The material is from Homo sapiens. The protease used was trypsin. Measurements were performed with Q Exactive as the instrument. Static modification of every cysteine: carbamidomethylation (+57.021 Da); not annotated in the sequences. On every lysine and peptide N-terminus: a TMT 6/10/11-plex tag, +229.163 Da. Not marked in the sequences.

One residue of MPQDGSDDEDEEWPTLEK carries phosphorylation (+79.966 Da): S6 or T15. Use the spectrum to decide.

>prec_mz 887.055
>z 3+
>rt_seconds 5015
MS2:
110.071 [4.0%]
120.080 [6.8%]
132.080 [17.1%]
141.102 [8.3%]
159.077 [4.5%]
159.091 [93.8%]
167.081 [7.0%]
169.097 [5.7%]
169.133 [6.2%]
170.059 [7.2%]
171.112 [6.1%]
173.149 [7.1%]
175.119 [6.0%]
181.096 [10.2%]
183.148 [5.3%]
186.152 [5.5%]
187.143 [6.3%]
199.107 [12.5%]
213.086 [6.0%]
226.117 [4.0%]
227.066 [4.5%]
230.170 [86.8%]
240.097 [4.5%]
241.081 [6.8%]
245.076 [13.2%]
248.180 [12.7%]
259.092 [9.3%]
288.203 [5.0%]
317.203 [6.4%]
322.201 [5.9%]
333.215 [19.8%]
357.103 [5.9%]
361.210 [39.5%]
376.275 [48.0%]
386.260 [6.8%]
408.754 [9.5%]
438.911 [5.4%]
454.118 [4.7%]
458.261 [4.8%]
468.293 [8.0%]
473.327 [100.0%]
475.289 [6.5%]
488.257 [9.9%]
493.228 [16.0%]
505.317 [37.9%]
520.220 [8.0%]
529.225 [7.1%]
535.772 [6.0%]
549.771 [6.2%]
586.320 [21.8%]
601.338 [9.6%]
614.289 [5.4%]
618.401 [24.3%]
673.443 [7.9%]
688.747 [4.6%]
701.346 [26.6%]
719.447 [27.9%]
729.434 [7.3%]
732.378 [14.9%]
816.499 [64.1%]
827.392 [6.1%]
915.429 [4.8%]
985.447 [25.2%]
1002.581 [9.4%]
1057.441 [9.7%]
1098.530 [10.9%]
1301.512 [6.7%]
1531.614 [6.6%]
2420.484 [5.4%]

It is S6, and not T15, that fits y5²⁺ at 408.754, y4 at 719.447 and y5 at 816.499. S6 bears the modification, and the peptide is MPQDGS[Phospho]DDEDEEWPTLEK.

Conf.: very strong
Peak identities: 159.091 (immonium W), 230.170 (intact tag), 816.499 (y5), 376.275 (y1), 361.210 (b1), 505.317 (y2), 719.447 (y4), 701.346 (b4), 618.401 (y3), 586.320 (b3), 333.215 (a1), 245.076 (DE internal), 199.107 (PT internal), 181.096 (PT-H2O internal), 1057.441 (b8-H3PO4), 408.754 (y5²⁺), 1002.581 (y6), 259.092 (EE internal), 241.081 (EE-H2O internal), 1301.512 (b10-H3PO4), 827.392 (b6-H3PO4), 171.112 (PT-CO internal), 458.261 (b2), 227.066 (DE-H2O internal), 226.117 (PQ internal)